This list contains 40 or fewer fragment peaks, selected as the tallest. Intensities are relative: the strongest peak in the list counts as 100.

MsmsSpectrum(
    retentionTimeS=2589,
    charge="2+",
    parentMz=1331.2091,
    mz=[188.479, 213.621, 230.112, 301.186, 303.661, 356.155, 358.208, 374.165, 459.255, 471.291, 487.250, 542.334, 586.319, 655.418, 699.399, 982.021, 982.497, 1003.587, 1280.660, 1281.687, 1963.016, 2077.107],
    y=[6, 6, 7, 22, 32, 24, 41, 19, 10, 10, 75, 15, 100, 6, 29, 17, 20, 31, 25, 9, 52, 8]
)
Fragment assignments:
- 230.112: b2+
- 301.186: y3+
- 356.155: b4-H2O+
- 358.208: y4+
- 374.165: b4+
- 459.255: a5+
- 471.291: y5+
- 487.250: b5+
- 542.334: y6+
- 586.319: b6+
- 655.418: y7+
- 699.399: b7+
- 982.021: y20++
- 1280.660: y13+
- 1963.016: y20+
Leading candidate: (cam)-TASGIVIPDAAAEKPDQGEVLAIGPGK [40%]
Observed mass: 2660.404 Da

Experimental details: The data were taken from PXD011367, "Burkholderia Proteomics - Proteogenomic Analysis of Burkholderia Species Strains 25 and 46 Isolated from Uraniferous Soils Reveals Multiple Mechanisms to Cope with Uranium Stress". Origin (species): Burkholderia sp. H5.7(2011). Conditions of this sample: strain: SRS-46; genome: SAMN08567954; material: cells; treatment: uranyl nitrate; dose: 1000 µM uranium; time: 1 day; medium: 4 M medium with 0.04% yeast extract. Digestion of the proteins employed trypsin. The experiment used Q Exactive as its mass spectrometer.